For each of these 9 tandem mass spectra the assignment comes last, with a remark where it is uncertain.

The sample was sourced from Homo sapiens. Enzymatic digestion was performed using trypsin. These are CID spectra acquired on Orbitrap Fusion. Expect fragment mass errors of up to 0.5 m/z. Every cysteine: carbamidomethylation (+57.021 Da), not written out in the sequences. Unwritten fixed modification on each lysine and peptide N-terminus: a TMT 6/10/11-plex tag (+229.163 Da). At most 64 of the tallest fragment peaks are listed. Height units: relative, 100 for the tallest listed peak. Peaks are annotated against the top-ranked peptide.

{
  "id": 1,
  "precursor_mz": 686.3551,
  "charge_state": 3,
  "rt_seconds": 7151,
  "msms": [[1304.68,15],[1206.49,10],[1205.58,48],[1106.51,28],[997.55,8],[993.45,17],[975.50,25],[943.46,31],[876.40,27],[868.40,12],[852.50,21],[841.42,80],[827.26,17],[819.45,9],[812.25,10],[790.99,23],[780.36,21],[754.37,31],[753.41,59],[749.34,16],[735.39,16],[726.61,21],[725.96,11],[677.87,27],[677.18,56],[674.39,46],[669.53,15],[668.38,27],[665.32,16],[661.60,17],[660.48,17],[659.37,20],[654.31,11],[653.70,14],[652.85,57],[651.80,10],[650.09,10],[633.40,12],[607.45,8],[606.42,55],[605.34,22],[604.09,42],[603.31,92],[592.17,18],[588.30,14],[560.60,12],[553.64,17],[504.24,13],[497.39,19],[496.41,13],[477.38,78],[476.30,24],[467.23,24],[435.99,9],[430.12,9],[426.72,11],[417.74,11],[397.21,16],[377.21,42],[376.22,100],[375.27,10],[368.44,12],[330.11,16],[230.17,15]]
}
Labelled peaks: y1 +K 376.22; y2 +T 477.38; y3 +E 606.42; y4 +M(+15.99) 753.41; y5 +V 852.50; y5²⁺ 426.72; y6²⁺ +V 476.30; b4 749.34; b6 +ED 993.45; b6²⁺ 497.39; b7 +I 1106.51; b8 +V 1205.58; b8²⁺ 603.31; b9 +V 1304.68; b9²⁺ 652.85; b10²⁺ +M(+15.99) 726.61; b11²⁺ +E 790.99; y4-H2O 735.39; y3 13C 607.45; y4 13C 754.37; b8 13C 1206.49
Assignment: FEENEDIVVM(+15.99)ETK
Estimated confidence: confident, 99%
Protein: Inositol 1,4,5-trisphosphate-gated calcium channel ITPR3 (ITPR3, Q14573)

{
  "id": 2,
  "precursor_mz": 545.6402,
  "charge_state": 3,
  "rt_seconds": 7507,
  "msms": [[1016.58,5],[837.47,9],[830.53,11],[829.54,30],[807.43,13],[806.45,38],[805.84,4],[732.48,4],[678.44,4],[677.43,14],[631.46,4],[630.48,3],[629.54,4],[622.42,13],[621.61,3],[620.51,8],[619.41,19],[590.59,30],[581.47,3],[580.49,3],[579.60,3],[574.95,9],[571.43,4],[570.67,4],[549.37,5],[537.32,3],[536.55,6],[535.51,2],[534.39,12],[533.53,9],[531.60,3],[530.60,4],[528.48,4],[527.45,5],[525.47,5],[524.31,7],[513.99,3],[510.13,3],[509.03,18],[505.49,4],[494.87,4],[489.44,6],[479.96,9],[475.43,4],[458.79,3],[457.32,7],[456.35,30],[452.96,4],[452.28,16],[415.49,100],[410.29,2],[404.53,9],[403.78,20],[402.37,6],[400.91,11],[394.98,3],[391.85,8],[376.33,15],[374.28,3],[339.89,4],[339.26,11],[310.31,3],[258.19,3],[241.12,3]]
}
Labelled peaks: y4 456.35; y5 +Y 619.41; y6 +L 732.48; y7 +P 829.54; y7²⁺ 415.49; y8²⁺ +E 479.96; b2 +AT 402.37; b3 +F 549.37; b4 +Q 677.43; b4²⁺ 339.26; b5 +E 806.45; b5²⁺ 403.78; b6²⁺ +P 452.28; b7 +L 1016.58; b7²⁺ 509.03; b8²⁺ +Y 590.59; a2 374.28; y4 13C 457.32; y5 13C 620.51; b4 13C 678.44; b5 13C 807.43; y7 13C 830.53
Assignment: ATFQEPLYPALR
Estimated confidence: confident, 99%
Protein: Tripartite motif-containing protein 14 (TRIM14, Q14142)

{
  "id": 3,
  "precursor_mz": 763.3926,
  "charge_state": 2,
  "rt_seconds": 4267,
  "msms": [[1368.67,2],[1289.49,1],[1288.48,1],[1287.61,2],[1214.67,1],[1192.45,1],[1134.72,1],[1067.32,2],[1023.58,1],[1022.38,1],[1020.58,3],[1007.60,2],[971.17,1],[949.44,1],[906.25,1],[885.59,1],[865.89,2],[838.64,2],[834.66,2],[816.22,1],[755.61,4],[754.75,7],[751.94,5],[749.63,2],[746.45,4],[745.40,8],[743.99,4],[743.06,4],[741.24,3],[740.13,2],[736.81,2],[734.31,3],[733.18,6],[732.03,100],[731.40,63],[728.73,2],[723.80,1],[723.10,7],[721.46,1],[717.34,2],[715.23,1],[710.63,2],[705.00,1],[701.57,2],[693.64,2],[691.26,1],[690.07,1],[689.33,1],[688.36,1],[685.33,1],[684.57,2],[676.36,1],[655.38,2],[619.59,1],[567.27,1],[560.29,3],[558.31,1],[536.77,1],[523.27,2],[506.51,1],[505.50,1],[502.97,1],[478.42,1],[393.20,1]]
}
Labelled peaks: y8 1020.58; b3-NH3 560.29
Assignment: YLANM(+15.99)NYVHR
Estimated confidence: fairly confident, 90%
Protein: Ephrin type-A receptor 2 (EPHA2, P29317)

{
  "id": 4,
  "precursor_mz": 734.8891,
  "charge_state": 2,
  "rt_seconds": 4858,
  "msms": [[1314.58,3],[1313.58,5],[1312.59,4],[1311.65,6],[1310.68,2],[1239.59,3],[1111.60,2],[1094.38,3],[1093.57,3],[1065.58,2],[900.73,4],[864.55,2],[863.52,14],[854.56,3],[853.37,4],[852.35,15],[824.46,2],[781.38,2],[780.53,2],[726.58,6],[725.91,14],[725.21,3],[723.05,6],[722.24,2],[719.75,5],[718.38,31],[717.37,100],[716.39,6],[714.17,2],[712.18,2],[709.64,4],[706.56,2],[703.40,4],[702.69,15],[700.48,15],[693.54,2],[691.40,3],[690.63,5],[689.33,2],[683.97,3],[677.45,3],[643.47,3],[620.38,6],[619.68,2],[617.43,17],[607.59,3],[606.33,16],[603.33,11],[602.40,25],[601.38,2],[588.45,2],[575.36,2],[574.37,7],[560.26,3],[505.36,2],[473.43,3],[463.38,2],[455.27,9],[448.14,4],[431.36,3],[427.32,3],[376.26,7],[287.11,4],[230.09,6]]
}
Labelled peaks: y3 +LQK 617.43; y5 +MD 863.52; b4 606.33; b6 +MD 852.35; b8 +LQ 1093.57; a6 824.46; parent-H2O²⁺ 725.91; b6 13C 853.37; y5 13C 864.55; b8 13C 1094.38
Assignment: SSSDMDLQK
Estimated confidence: fairly confident, 95%
Protein: SH3 domain-containing protein 19 (SH3D19, Q5HYK7)

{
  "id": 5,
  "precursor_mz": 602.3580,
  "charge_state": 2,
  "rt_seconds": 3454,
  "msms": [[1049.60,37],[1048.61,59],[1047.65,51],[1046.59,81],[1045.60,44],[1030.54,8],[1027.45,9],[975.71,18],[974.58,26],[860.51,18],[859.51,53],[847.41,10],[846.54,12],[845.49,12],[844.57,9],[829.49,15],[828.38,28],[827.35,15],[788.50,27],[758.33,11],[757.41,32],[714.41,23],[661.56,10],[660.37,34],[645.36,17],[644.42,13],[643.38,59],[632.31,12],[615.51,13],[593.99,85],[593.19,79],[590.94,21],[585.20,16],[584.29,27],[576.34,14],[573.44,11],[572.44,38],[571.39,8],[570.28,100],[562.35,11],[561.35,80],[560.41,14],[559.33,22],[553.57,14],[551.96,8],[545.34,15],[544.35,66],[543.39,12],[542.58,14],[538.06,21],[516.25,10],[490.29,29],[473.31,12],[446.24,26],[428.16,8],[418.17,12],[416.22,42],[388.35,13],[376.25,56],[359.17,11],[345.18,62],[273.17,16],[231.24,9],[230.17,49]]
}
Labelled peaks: y1 +K 376.25; y2 +N 490.29; y3 +A 561.35; y4 +V 660.37; y5 +Q 788.50; y6 +A 859.51; b1 +D 345.18; b2 +A 416.22; b3 +Q 544.35; b4 +V 643.38; b5 +A 714.41; b6 +N 828.38; y2-NH3 473.31; a3 516.25; parent-H2O²⁺ 593.19; b3 13C 545.34; y3 13C 562.35; b4 13C 644.42; y4 13C 661.56; b6 13C 829.49; y6 13C 860.51
Assignment: DAQVANK
Estimated confidence: confident, 99%
Protein: Apoptosis-stimulating of p53 protein 2 (TP53BP2, Q13625)

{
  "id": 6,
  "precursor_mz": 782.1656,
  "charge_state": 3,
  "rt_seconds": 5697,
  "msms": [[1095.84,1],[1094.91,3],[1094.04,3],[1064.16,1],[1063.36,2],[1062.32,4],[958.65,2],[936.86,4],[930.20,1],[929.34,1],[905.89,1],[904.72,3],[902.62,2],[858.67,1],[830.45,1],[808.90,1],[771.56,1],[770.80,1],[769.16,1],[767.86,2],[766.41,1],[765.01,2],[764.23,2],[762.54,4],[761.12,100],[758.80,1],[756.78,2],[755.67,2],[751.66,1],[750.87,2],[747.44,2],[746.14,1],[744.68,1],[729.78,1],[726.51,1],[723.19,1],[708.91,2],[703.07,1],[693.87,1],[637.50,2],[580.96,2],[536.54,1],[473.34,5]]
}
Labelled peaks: y2 +PK 473.34; b10²⁺ 936.86
Assignment: VKTPEM(+15.99)IIQKPK
Estimated confidence: fairly confident, 90%
Protein: Neuroblast differentiation-associated protein AHNAK (AHNAK, Q09666)

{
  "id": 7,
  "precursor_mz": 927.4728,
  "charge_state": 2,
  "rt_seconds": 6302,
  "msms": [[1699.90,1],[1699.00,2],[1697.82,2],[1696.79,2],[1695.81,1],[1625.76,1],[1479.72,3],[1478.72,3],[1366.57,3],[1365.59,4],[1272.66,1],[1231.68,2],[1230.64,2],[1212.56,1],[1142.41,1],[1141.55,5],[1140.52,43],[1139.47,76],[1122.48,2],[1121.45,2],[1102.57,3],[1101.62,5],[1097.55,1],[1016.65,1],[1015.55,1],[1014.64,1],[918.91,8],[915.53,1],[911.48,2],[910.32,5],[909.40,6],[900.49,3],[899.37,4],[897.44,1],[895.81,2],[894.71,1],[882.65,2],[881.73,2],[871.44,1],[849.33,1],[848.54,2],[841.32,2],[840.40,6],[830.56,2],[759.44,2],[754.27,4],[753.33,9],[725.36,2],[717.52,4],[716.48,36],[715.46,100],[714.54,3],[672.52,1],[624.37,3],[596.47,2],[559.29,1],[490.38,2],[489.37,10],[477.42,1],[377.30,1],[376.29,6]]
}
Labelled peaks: y1 +K 376.29; y2 +L 489.37; y4 +PE 715.46; y8 1101.62; b3 +SCF 624.37; b4 +E 753.33; b5 +S 840.40; b8 +SPD 1139.47; b10 +PE 1365.59; b11 +L 1478.72; b6-H2O 909.40; b8-NH3 1122.48; a6 899.37; y1 13C 377.30; y2 13C 490.38; y4 13C 716.48; b4 13C 754.27; b5 13C 841.32; y8 13C 1102.57; b8 13C 1140.52; b10 13C 1366.57; b11 13C 1479.72
Assignment: SCFESSPDPELK
Estimated confidence: confident, 99%
Protein: Serine/arginine repetitive matrix protein 2 (SRRM2, Q9UQ35)

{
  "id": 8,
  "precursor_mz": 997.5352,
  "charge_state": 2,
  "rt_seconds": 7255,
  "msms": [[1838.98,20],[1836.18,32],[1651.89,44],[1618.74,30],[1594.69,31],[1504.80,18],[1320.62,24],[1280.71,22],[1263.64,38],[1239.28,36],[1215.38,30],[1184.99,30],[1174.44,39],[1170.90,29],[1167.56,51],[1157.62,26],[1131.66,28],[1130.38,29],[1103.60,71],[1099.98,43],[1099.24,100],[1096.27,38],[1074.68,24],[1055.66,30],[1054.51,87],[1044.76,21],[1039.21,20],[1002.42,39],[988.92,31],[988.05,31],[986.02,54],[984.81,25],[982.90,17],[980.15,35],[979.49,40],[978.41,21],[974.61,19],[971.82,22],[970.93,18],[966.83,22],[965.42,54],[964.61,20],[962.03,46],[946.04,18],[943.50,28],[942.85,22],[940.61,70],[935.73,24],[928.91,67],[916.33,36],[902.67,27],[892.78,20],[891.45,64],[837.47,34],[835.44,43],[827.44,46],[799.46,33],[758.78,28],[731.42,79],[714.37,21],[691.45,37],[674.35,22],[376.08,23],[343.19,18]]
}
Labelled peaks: y1 +K 376.08; y4 +PSN 674.35; y5 +G 731.42; y6 +C 891.45; y7 +Y 1054.51; y8 +L 1167.56; y9 +I 1280.71; y12 +GPC 1594.69; y13 +G 1651.89; b1 +L 343.19; b5 714.37; b6 +I 827.44; b7 +L 940.61; b8 +Y 1103.60; b9 +C 1263.64; b10 +G 1320.62; b12 +PS 1504.80; b13 +N 1618.74; a6 799.46; parent-H2O²⁺ 988.05; y7 13C 1055.66
Assignment: LGGPCILYCGPSNK
Estimated confidence: confident, 99%
Protein: 3'-5' exoribonuclease HELZ2 (HELZ2, Q9BYK8)

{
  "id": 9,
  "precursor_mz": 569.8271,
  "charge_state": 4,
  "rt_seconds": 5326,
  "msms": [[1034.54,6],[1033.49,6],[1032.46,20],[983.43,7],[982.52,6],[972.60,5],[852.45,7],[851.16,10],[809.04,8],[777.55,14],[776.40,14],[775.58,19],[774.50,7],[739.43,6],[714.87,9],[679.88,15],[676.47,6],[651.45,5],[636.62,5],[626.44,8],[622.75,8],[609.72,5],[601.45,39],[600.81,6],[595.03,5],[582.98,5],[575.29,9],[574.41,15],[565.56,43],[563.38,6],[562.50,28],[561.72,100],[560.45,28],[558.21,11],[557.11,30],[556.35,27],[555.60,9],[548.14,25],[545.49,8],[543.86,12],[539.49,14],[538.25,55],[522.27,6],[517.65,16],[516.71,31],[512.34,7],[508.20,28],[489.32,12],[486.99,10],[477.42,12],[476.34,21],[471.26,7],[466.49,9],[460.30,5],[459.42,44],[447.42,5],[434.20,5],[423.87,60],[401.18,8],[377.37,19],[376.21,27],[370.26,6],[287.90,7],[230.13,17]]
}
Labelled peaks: y1 +K 376.21; y2 +L 489.32; y5²⁺ +EDL 423.87; b4 676.47; y2-H2O 471.26; y7²⁺ or b7²⁺ 516.71; b7 or y7 1032.46; parent-H2O⁴⁺ 565.56
Assignment: M(+15.99)EAVLNELVSVEDLLK
Estimated confidence: tentative, 50%
Lower-ranked matches: something unlisted, tentative, 50%